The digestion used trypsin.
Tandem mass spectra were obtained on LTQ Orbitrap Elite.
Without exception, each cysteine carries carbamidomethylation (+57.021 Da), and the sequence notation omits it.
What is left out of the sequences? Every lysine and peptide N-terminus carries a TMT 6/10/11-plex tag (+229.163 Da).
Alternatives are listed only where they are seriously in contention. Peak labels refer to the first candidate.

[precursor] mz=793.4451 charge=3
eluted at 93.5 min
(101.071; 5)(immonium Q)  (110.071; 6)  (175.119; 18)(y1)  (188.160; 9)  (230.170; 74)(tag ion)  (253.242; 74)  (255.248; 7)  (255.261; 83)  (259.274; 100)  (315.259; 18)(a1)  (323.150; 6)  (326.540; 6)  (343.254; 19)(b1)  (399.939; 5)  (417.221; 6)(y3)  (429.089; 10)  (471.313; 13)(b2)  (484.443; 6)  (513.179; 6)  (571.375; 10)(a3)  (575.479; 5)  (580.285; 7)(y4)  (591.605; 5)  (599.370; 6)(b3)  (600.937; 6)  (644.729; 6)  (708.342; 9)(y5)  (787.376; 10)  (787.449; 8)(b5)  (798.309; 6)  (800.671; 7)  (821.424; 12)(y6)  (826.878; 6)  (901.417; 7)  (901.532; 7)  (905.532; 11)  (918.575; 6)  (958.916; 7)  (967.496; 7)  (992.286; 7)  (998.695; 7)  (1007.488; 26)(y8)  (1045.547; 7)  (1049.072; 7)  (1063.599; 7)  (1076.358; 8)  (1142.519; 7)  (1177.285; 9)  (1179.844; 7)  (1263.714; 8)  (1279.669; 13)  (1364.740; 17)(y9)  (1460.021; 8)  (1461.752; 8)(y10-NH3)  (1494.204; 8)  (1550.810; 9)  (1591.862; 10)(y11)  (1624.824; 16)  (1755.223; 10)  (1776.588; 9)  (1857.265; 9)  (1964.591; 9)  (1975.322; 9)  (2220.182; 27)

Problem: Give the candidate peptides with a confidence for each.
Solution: IQQSTLNKGEIQYNQR [almost certain]

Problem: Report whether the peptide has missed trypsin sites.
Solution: 1; cleavage was missed after K8.

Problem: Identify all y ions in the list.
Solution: y1, y3, y4, y5, y6, y8, y9 and y11.

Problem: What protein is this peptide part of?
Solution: Cilia- and flagella-associated protein 58 central coiled coil domain-containing protein (MGAL_10B051439, A0A8B6DNA9), residues 634 to 649.

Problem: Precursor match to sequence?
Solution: The deviation from the calculated m/z of 793.4446 is +0.6 ppm.